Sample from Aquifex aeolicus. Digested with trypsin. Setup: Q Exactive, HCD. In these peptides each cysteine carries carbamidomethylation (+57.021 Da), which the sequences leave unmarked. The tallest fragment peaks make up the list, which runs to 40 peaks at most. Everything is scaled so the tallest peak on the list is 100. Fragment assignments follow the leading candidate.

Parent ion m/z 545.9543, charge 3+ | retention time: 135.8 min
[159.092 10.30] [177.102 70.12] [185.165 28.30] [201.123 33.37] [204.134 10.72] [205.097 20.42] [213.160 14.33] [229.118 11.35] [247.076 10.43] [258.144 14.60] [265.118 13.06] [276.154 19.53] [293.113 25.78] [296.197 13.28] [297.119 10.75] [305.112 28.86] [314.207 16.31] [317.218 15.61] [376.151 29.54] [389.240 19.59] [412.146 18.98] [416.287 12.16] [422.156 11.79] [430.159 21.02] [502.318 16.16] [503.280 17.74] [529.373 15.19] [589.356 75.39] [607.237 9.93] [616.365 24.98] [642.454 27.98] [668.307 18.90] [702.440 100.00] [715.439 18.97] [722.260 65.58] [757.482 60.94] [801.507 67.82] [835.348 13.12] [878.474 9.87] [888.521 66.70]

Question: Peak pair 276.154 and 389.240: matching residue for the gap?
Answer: That is a gap of 113.086, so it matches leucine or isoleucine (L/I) (residue mass 113.084).

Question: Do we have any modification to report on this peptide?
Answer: No, none.

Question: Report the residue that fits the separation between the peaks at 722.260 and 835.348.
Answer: A residue mass of 113.084, that of leucine or isoleucine (L/I), matches the observed gap of 113.088.

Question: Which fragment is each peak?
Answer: y2 +EK at 276.15, y3 +L at 389.24, y4 +L at 502.32, y5 +S at 589.36, y6 +I at 702.44, y7 +V at 801.51, b2 +YE at 293.11, b3 +E at 422.16, b5 +GQ at 607.24, b6 +D at 722.26, b7 +I at 835.35, y2-H2O at 258.14, a2 at 265.12, int. IV-CO at 185.17, int. IS at 201.12, int. IV at 213.16, int. DI at 229.12, int. ISL-H2O at 296.20, int. ISL at 314.21, int. EGQD at 430.16

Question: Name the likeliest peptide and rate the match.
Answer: YEEGQDIVISLLEK
Confidence in the match: secure
Other candidates: none
Likely interfering peptide: GFMDIIVGIK (2+, m/z 546.81): b2 at 205.10, y3 at 317.22, y4 at 416.29, y5 at 529.37, y6 at 642.45, y7 at 757.48, y8 at 888.52